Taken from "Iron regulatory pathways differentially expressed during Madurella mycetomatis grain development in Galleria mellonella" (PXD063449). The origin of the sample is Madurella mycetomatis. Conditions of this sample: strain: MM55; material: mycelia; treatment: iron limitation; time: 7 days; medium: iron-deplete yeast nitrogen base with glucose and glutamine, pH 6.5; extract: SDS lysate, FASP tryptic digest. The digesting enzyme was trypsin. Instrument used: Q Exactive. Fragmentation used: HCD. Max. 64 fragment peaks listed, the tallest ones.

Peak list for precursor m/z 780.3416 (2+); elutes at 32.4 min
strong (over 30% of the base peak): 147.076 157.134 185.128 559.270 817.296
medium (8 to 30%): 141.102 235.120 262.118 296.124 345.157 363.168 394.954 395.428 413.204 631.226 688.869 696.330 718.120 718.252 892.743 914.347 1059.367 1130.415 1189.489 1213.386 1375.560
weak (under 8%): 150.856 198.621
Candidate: AIADC(cam)GFEHPSEVQ
Confidence in the match: probable
Molecular formula: C66H98N18O24S; Calculated monoisotopic mass: 1558.6722 Da; Precursor mass error: -2.3 ppm; Share of listed intensity explained: 54%; Protein's organism: Madurella mycetomatis; Observed mass: 1558.669 Da
Peak identities: [(147.076, "y1"), (157.134, "a2"), (185.128, "b2"), (235.120, "int(HP)"), (413.204, "int(PSEV)"), (559.270, "y5"), (696.330, "y6"), (1189.489, "y10"), (1375.560, "y12")]